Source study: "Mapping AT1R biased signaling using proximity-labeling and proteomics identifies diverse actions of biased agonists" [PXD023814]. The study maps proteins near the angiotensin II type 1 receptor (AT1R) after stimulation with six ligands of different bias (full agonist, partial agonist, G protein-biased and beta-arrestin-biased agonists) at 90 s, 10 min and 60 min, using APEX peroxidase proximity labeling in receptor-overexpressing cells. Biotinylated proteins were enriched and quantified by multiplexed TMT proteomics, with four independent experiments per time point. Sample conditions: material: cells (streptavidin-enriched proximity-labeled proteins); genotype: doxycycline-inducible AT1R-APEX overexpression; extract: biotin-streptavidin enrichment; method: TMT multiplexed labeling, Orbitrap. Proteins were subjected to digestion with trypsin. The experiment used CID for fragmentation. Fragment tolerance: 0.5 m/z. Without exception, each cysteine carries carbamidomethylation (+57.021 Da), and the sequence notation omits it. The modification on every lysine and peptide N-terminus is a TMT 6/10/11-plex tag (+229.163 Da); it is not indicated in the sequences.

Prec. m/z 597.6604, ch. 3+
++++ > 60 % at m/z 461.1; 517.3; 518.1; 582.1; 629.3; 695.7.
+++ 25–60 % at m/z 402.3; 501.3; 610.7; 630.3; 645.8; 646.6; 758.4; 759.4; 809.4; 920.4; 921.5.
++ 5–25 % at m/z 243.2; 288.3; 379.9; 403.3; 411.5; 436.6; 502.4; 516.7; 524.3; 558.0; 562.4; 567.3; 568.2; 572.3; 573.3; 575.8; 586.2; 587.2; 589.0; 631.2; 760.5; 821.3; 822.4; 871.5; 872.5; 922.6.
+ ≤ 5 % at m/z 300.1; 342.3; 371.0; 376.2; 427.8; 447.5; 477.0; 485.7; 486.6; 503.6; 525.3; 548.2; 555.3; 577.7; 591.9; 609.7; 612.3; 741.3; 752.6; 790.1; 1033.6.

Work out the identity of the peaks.
402.3 y3 +NLR, 501.3 y4 +V, 572.3 y5 +A, 629.3 y6 +G, 758.4 y7 +E, 379.9 y7++, 871.5 y8 +L, 436.6 y8++, 485.7 y9++ +V, 524.3 b2 +YM, 821.3 b5 +APE, 920.4 b6 +V, 1033.6 b7 +L, 517.3 b7++, 582.1 b8++ +E, 610.7 b9++ +G, 645.8 b10++ +A, 695.7 b11++ +V, 809.4 b13++ +NL, 555.3 y5-NH3, 612.3 y6-NH3, 741.3 y7-NH3, 567.3 a3, 403.3 y3 isotope, 502.4 y4 isotope, 525.3 b2 isotope, 573.3 y5 isotope, 630.3 y6 isotope, 759.4 y7 isotope

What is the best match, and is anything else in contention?
  YMAPEVLEGAVNLR | high, 99%

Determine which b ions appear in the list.
b2, b5, b6, b7, b8, b9, b10, b11 and b13.